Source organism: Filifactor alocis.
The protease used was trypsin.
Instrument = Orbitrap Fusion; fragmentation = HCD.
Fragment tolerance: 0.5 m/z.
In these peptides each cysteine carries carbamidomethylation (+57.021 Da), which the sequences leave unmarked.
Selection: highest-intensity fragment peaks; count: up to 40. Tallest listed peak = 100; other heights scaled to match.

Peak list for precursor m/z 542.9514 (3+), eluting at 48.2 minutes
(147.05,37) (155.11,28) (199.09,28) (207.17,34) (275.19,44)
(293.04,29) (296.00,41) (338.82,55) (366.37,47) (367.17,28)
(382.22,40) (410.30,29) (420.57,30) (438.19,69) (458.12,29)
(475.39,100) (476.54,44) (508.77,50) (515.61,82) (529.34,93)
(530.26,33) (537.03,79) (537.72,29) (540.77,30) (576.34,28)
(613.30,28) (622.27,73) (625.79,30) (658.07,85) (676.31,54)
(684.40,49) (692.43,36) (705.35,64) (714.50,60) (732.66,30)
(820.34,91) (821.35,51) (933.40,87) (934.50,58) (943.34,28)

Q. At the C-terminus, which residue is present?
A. The residue is lysine (K).

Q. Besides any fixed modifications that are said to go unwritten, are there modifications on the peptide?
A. Yes, this peptide carries oxidation on M6.

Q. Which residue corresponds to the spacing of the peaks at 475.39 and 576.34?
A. Spacing 100.95 -> threonine (T), residue mass 101.05.

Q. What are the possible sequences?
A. QALAYM(+15.99)LDETTVKK
Estimated probability: 99%
Runners-up: -

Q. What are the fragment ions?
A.
y1 147.05
y2 275.19
y4 475.39
y5 576.34
y6 705.35
y7 820.34
y8 933.40
y9(2+) 540.77
y10(2+) 622.27
y11(2+) 658.07
y12(2+) 714.50
y10-H2O(2+) 613.30
y8-H2O(2+) or y4-NH3 458.12
prec-H2O(3+) 537.03
y4 isotope 476.54
y7 isotope 821.35
y8 isotope 934.50

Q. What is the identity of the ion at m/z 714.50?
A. The annotation at m/z 714.50 is y12(2+), which stands for the last 12 residues (LAYMLDETTVKK), charge 2+.